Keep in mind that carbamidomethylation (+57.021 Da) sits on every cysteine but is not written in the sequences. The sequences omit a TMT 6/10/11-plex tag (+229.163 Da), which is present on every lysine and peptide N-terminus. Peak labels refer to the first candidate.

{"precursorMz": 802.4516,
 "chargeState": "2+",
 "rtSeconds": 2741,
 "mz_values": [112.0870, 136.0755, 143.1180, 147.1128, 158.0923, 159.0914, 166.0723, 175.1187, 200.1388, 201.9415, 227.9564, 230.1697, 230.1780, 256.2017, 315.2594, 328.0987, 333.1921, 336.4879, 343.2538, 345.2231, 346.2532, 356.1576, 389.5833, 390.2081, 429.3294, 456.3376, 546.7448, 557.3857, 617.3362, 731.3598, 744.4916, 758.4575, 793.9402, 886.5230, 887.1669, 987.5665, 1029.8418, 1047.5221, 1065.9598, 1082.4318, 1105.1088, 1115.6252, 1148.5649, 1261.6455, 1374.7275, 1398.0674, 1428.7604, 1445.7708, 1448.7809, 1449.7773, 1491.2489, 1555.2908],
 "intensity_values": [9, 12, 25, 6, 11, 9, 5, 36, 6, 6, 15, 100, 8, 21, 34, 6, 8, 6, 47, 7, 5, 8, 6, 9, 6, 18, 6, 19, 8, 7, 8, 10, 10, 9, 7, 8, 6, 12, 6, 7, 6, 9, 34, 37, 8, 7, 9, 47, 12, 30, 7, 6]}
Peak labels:
* 175.12 = y1 +R
* 390.21 = y3 +TN
* 617.34 = y5 +QV
* 1047.52 = y9
* 1148.56 = y10 +T
* 1261.65 = y11 +L
* 343.25 = b1 +I
* 456.34 = b2 +L
* 557.39 = b3 +T
* 758.46 = b5 +SN
* 886.52 = b6 +Q
* 987.57 = b7 +T
* 1115.63 = b8 +Q
* 158.09 = y1-NH3
* 315.26 = a1
* 793.94 = parent-NH3++
* 112.09 = imm. R-NH3
* 230.17 = cleaved tag
Peptide: ILTSNQTQVTNR, 99%
PTMs: only the fixed ones; Chemical formula: C64[13C]4H119N20[15N]O23; Error: -0.4 ppm; Cleavages seen: 9 of 11; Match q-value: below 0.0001; Organism: Drosophila melanogaster; Neutral mass: 1602.889 Da

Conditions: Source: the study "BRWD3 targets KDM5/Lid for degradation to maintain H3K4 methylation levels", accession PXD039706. Taxon: Drosophila melanogaster. Conditions of this sample: material: embryos; time: 18-24 h after egg laying; extract: anti-HA immunoprecipitation; mixed conditions: BRWD3-HA IP and Oregon-R control IP, 3 replicates each. Protease used: trypsin. The spectra come from Orbitrap Fusion, and fragmentation was by HCD.